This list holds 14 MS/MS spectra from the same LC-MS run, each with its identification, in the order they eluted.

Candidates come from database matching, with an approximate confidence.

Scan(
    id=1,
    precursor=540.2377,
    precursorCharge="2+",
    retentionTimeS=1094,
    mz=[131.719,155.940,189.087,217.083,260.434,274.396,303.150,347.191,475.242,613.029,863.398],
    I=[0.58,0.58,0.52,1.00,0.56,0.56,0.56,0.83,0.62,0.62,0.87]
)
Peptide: TDEQMQAEK
Confidence in the match: highly likely, 90%
Monoisotopic mass: 1078.4601 Da
Backbone bonds with an ion: 3 of 8
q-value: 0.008
Species: Ramazzottius varieornatus
Precursor neutral mass: 1078.461 Da
Ions assigned: 217.083: b2 | 863.398: y7 | 347.191: y3 | 475.242: y4 | 189.087: a2

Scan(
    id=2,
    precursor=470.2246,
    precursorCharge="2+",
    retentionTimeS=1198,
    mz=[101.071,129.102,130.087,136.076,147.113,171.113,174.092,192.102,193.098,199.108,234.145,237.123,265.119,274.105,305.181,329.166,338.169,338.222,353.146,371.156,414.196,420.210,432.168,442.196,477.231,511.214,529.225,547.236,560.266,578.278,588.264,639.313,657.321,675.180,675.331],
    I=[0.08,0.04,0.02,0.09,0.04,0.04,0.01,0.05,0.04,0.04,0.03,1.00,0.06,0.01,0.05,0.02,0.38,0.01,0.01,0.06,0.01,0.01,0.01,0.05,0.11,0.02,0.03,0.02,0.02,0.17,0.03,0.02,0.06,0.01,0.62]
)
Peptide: TYPTGDASK
Confidence in the match: almost certain, 99%
Monoisotopic mass: 938.4345 Da
Backbone bonds with an ion: 7 of 8
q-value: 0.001
Precursor neutral mass: 938.435 Da
Ions assigned: 237.123: a2 | 675.331: y7 | 338.169: y7++ | 578.278: y6 | 477.231: y5 | 136.076: imm. Y | 265.119: b2 | 657.321: y7-H2O | 371.156: internal-PTGD | 305.181: y3 | 442.196: internal-PTGDA | 129.102: y1-H2O | 199.108: internal-PT | 147.113: y1 | 171.113: internal-PT-CO | 529.225: internal-PTGDAS | 234.145: y2 | 130.087: y1-NH3 | 560.266: y6-H2O | 329.166: y7-H2O++ | 274.105: internal-TGD | 420.210: y4

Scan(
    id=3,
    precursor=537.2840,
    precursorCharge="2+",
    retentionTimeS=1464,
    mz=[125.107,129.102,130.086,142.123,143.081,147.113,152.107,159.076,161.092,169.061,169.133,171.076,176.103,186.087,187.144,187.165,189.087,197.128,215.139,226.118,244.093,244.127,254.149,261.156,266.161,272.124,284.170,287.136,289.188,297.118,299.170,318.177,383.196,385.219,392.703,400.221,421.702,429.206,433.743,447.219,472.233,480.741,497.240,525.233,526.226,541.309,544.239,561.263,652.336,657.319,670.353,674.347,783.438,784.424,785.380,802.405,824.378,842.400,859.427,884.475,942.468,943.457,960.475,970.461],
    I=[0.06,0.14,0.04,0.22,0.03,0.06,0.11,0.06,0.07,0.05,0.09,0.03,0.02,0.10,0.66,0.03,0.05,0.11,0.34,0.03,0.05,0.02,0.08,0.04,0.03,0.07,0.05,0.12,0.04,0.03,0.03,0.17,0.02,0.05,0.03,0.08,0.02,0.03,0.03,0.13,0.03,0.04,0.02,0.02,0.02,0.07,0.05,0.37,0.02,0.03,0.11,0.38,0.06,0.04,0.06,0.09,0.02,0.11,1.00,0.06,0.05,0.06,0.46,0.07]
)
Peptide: LTGQINEGNK
Confidence in the match: almost certain, 99%
Monoisotopic mass: 1072.5513 Da
Backbone bonds with an ion: 9 of 9
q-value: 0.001
Precursor neutral mass: 1072.553 Da
Ions assigned: 859.427: y8 | 187.144: a2 | 960.475: y9 | 674.347: y6 | 561.263: y5 | 215.139: b2 | 318.177: y3 | 129.102: y1-H2O | 447.219: y4 | 287.136: internal-TGQ | 842.400: y8-NH3 | 197.128: b2-H2O | 186.087: internal-GQ | 802.405: y7 | 254.149: b3-H2O | 400.221: b4 | 785.380: y7-NH3 | 159.076: internal-TG | 147.113: y1 | 943.457: y9-NH3 | 244.093: internal-NE | 544.239: y5-NH3 | 942.468: y9-H2O | 480.741: y9++ | 261.156: y2 | 130.086: y1-NH3 | 392.703: y7-H2O++ | 429.206: y4-H2O | 657.319: y6-NH3 | 299.170: internal-GQI | 472.233: y9-NH3++ | 244.127: y2-NH3 | 383.196: b4-NH3 | 421.702: y8-NH3++

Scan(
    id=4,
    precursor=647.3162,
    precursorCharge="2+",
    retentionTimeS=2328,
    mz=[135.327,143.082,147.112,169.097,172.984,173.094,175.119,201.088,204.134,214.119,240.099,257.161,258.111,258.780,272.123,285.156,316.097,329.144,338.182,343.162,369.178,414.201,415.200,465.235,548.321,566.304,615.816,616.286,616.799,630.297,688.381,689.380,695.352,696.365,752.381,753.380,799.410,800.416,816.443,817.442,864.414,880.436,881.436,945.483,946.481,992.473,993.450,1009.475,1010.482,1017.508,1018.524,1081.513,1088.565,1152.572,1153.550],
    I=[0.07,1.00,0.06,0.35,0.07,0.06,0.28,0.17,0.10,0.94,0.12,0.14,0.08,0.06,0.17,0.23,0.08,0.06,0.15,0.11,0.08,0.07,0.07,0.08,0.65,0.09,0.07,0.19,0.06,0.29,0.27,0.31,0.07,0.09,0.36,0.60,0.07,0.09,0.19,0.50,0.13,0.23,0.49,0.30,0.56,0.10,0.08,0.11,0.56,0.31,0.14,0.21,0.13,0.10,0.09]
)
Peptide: AAAAEQGM[Oxidation]PLYR
Confidence in the match: almost certain, 99%
Monoisotopic mass: 1292.6183 Da
Backbone bonds with an ion: 9 of 11
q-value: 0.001
Species: Ramazzottius varieornatus
Precursor neutral mass: 1292.618 Da
Ions assigned: 143.082: b2 | 214.119: b3 | 548.321: y4 | 752.381: y6 | 945.483: y8-CH4SO | 175.119: y1 | 688.381: y6-CH4SO | 880.436: y7 | 285.156: b4 | 272.123: internal-AAE | 338.182: y2 | 257.161: a4 | 1009.475: y8 | 343.162: internal-AAAE | 415.200: internal-GM[Oxidation]PL | 414.201: b5 | 695.352: y5 | 329.144: internal-AEQ

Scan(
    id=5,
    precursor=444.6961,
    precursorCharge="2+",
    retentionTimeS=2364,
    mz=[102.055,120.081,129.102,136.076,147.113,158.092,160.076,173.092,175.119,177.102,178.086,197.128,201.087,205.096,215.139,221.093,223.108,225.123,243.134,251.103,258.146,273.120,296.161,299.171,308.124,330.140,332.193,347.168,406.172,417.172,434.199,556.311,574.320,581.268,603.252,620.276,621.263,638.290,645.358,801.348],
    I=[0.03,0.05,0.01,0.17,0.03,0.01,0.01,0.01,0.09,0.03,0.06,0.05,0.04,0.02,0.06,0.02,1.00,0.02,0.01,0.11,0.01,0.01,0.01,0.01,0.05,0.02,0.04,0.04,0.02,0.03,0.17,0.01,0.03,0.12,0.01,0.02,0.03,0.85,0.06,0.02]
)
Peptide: SYGFSGDR
Confidence in the match: almost certain, 99%
Monoisotopic mass: 887.3773 Da
Backbone bonds with an ion: 6 of 7
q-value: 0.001
Species: Ramazzottius varieornatus
Precursor neutral mass: 887.378 Da
Ions assigned: 223.108: a2 | 638.290: y6 | 136.076: imm. Y | 434.199: y4 | 581.268: y5 | 251.103: b2 | 175.119: y1 | 120.081: imm. F | 308.124: b3 | 347.168: y3 | 417.172: y4-NH3 | 177.102: internal-GF-CO | 621.263: y6-NH3 | 801.348: y7 | 620.276: y6-H2O | 330.140: y3-NH3 | 205.096: internal-GF | 221.093: internal-YG | 273.120: y2-NH3 | 158.092: y1-NH3

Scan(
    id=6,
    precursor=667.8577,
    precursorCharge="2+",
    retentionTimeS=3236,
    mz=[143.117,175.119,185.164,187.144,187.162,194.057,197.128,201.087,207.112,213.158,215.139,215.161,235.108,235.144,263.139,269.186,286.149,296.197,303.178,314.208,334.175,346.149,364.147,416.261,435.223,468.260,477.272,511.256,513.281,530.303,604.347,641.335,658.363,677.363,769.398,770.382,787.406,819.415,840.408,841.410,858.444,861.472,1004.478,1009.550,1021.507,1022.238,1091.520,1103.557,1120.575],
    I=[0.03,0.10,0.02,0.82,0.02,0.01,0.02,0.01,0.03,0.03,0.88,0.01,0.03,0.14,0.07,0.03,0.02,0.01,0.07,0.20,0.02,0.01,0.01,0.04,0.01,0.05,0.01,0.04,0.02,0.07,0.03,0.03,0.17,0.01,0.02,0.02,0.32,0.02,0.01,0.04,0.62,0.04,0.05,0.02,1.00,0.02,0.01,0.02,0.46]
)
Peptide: TLVYAEQNIQR
Confidence in the match: almost certain, 99%
Monoisotopic mass: 1333.6990 Da
Backbone bonds with an ion: 9 of 10
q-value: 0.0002
Species: Ramazzottius varieornatus
Precursor neutral mass: 1333.701 Da
Ions assigned: 1021.507: y8 | 215.139: b2 | 187.144: a2 | 858.444: y7 | 1120.575: y9 | 787.406: y6 | 314.208: b3 | 658.363: y5 | 235.144: internal-VY-CO | 175.119: y1 | 263.139: internal-VY | 530.303: y4 | 303.178: y2 | 1004.478: y8-NH3 | 416.261: y3 | 511.256: y8++ | 841.410: y7-NH3 | 235.108: internal-YA | 207.112: internal-YA-CO | 641.335: y5-NH3 | 213.158: internal-LV | 185.164: internal-LV-CO | 334.175: internal-VYA | 1103.557: y9-NH3 | 769.398: y6-H2O | 286.149: y2-NH3 | 513.281: y4-NH3 | 770.382: y6-NH3 | 197.128: b2-H2O | 201.087: internal-AE | 477.272: b4 | 296.197: b3-H2O

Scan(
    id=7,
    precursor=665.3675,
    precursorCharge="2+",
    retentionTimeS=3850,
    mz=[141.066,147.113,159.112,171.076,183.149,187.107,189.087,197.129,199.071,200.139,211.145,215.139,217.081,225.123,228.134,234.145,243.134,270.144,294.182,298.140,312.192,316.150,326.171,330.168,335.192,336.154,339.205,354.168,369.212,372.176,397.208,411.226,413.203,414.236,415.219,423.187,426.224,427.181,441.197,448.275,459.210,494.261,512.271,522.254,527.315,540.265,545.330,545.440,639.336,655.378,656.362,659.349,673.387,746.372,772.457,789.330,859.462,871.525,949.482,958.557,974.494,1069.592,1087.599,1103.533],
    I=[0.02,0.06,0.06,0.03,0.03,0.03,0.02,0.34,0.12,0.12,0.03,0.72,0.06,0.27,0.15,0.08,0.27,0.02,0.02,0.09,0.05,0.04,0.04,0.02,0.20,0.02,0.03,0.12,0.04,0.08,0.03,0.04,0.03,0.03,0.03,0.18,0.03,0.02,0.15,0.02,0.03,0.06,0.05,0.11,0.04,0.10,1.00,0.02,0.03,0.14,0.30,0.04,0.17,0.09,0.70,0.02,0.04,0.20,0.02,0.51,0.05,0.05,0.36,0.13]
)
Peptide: ELESVVQPITSK
Confidence in the match: almost certain, 99%
Monoisotopic mass: 1328.7187 Da
Backbone bonds with an ion: 10 of 11
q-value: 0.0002
Precursor neutral mass: 1328.720 Da
Ions assigned: 545.330: y5 | 215.139: a2 | 772.457: y7 | 958.557: y9 | 1087.599: y10 | 656.362: p-H2O++ | 243.134: b2 | 225.123: b2-H2O | 335.192: y3 | 871.525: y8 | 673.387: y6 | 441.197: b4-H2O | 228.134: internal-VQ | 655.378: y6-H2O | 200.139: internal-VQ-CO | 199.071: internal-ES-H2O | 354.168: b3-H2O | 540.265: b5-H2O | 298.140: internal-ESV-H2O | 234.145: y2 | 372.176: b3 | 147.113: y1 | 217.081: internal-ES | 159.112: internal-SV-CO | 312.192: internal-PIT | 1069.592: y10-H2O | 316.150: internal-ESV | 527.315: y5-H2O | 459.210: b4 | 171.076: internal-TS-H2O | 211.145: internal-PI | 415.219: internal-ESVV | 187.107: internal-SV | 183.149: internal-PI-CO | 339.205: internal-QPI | 639.336: b6-H2O | 414.236: internal-SVVQ | 189.087: internal-TS | 448.275: y4 | 330.168: internal-LES | 294.182: internal-PIT-H2O

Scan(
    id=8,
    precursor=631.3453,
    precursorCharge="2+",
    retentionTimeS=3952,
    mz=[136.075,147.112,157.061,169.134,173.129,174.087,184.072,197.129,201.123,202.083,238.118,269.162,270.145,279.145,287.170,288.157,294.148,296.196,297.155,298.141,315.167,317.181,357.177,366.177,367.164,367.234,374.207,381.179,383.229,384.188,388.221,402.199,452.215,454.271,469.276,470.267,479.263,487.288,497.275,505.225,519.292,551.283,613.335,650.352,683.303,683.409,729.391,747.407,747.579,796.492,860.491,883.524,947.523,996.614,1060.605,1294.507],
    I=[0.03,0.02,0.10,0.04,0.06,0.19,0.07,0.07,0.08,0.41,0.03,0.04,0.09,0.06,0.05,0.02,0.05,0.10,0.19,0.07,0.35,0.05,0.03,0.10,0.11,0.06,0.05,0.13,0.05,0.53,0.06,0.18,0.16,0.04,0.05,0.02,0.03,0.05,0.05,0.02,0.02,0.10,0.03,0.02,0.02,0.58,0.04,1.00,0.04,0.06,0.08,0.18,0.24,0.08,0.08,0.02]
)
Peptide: NSLSIPVVASM[Oxidation]K
Confidence in the match: almost certain, 99%
Monoisotopic mass: 1260.6748 Da
Backbone bonds with an ion: 10 of 11
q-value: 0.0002
Species: Ramazzottius varieornatus
Precursor neutral mass: 1260.676 Da
Ions assigned: 747.407: y7 | 683.409: y7-CH4SO | 384.188: b4-H2O | 202.083: b2 | 315.167: b3 | 947.523: y9 | 174.087: a2 | 297.155: b3-H2O | 883.524: y9-CH4SO | 402.199: b4 | 452.215: y4 | 381.179: y3 | 551.283: y5 | 296.196: internal-PVV | 270.145: internal-SLS-H2O | 201.123: internal-SL | 1060.605: y10 | 860.491: y8 | 996.614: y10-CH4SO | 184.072: b2-H2O | 298.141: b3-NH3 | 197.129: internal-PV | 796.492: y8-CH4SO | 367.234: internal-PVVA | 388.221: y4-CH4SO | 173.129: internal-SL-CO | 497.275: b5-H2O | 317.181: y3-CH4SO | 487.288: y5-CH4SO | 374.207: y7++ | 287.170: a3 | 294.148: y2 | 729.391: y7-H2O | 169.134: internal-PV-CO | 147.112: y1 | 288.157: internal-SLS | 650.352: y6

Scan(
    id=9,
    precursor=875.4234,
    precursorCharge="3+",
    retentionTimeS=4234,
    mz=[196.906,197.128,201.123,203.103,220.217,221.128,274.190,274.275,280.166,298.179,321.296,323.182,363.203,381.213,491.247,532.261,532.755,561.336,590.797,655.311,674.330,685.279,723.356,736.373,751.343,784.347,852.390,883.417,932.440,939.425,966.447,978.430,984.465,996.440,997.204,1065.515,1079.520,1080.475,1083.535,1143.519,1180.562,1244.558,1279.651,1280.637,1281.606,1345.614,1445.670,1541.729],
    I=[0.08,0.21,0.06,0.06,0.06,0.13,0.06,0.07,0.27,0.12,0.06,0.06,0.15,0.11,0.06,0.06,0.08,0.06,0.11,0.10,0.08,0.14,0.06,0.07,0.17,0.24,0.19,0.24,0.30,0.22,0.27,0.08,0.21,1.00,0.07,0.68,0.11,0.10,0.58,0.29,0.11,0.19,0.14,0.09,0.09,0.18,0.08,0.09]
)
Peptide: TESETHVVTVPVTTFGSTNM[Oxidation]ESVR
Confidence in the match: almost certain, 99%
Monoisotopic mass: 2623.2436 Da
Backbone bonds with an ion: 14 of 23
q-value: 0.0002
Species: Ramazzottius varieornatus
Precursor neutral mass: 2623.248 Da
Ions assigned: 996.440: y9 | 1065.515: b10-H2O | 1083.535: b10 | 932.440: y9-CH4SO | 1143.519: y10 | 966.447: b9-H2O | 280.166: internal-TVP-H2O | 883.417: b8 | 784.347: b7 | 939.425: y8 | 984.465: b9 | 197.128: internal-VP | 852.390: y7 | 1244.558: y11 | 1345.614: y12 | 751.343: y6 | 1279.651: b12 | 685.279: b6 | 298.179: internal-TVP | 590.797: b11++ | 1079.520: y10-CH4SO | 1180.562: y11-CH4SO | 1281.606: y12-CH4SO | 1541.729: y14 | 978.430: y9-H2O | 203.103: a2 | 274.190: y2 | 201.123: internal-VT

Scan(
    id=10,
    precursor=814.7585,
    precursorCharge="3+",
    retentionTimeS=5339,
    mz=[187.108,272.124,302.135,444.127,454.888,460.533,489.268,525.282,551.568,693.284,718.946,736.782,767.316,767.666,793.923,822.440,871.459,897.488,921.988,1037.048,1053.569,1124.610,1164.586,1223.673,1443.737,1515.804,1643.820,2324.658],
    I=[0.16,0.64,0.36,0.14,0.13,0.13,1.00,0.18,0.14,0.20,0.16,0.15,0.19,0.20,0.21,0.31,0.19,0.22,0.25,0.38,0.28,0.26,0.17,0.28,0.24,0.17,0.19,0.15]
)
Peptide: AAEVGTATVGAAGYVAGVVHDSAVAAK
Confidence in the match: highly likely, 90%
Monoisotopic mass: 2441.2551 Da
Backbone bonds with an ion: 8 of 26
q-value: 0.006
Species: Ramazzottius varieornatus
Precursor neutral mass: 2441.254 Da
Ions assigned: 272.124: b3 | 1223.673: y13 | 1053.569: y11 | 1124.610: y12 | 921.988: y20++ | 1443.737: y15 | 897.488: y9 | 871.459: y19++

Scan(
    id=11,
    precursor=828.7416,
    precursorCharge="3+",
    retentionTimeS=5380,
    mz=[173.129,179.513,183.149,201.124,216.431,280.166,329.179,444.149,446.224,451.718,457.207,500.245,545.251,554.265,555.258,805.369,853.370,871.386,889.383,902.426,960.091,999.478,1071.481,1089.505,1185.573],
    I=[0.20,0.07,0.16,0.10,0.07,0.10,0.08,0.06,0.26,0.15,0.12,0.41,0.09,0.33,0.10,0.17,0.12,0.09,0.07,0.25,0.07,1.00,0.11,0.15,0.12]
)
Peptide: SIQNSVQANM[Oxidation]PLSVPPPFDPSDK
Confidence in the match: highly likely, 90%
Monoisotopic mass: 2483.2002 Da
Backbone bonds with an ion: 8 of 22
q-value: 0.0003
Species: Ramazzottius varieornatus
Precursor neutral mass: 2483.203 Da
Ions assigned: 999.478: y9 | 500.245: y9++ | 554.265: internal-PPPFD | 446.224: y4 | 902.426: y8 | 173.129: a2 | 805.369: y7 | 1089.505: b10 | 451.718: y8++ | 457.207: internal-PPFD | 1185.573: y11 | 1071.481: b10-H2O | 201.124: b2 | 329.179: b3

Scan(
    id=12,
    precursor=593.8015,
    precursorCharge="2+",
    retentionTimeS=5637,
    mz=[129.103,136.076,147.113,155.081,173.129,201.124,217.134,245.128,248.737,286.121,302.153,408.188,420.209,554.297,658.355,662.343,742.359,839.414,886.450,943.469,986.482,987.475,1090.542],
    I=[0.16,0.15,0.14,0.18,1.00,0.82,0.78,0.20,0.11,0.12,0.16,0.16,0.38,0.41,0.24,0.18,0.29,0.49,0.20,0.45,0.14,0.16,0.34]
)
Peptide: TVFPGMPFYK
Confidence in the match: almost certain, 99%
Monoisotopic mass: 1185.5893 Da
Backbone bonds with an ion: 5 of 9
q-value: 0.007
Species: Ramazzottius varieornatus
Precursor neutral mass: 1185.588 Da
Ions assigned: 173.129: a2 | 201.124: b2 | 217.134: internal-FP-CO | 839.414: y7 | 554.297: y4 | 420.209: y7++ | 742.359: y6 | 245.128: internal-FP | 155.081: internal-PG | 129.103: y1-H2O | 302.153: internal-FPG | 136.076: imm. Y | 147.113: y1 | 986.482: y8 | 286.121: internal-PGM

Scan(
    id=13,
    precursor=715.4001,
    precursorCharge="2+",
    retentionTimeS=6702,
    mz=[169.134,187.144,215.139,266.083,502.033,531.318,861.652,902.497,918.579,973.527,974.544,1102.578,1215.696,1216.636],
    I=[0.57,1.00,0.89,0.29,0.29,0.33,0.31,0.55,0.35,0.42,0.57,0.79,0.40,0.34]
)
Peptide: TLLEAELESVGIR
Confidence in the match: highly likely, 90%
Monoisotopic mass: 1428.7824 Da
Backbone bonds with an ion: 5 of 12
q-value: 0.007
Species: Ramazzottius varieornatus
Precursor neutral mass: 1428.786 Da
Ions assigned: 187.144: a2 | 215.139: b2 | 1102.578: y10 | 902.497: y8 | 973.527: y9 | 531.318: y5

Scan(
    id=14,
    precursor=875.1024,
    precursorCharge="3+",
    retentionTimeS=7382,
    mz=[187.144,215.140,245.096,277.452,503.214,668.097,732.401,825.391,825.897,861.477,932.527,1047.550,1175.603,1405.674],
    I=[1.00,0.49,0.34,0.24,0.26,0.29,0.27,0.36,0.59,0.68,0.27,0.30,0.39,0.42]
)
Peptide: TIIDLAAFEPM[Oxidation]TEQDAPFEEVLK
Confidence in the match: highly likely, 90%
Monoisotopic mass: 2622.2775 Da
Backbone bonds with an ion: 7 of 22
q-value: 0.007
Species: Ramazzottius varieornatus
Precursor neutral mass: 2622.285 Da
Ions assigned: 187.144: a2 | 861.477: y7 | 825.897: y14++ M+1 | 215.140: b2 | 1405.674: y12 | 1175.603: y10 | 825.391: y14++ | 245.096: internal-PM[Oxidation] | 1047.550: y9 | 932.527: y8 | 503.214: internal-PFEE

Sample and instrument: The study's record names Ramazzottius varieornatus and Hypsibius exemplaris. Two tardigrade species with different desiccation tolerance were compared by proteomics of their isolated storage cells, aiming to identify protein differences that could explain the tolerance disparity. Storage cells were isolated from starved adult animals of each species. Sample details: material: storage cells; treatment: starved 48 h. Proteolytic enzyme: trypsin. Instrument = Orbitrap Exploris 480; fragmentation = HCD.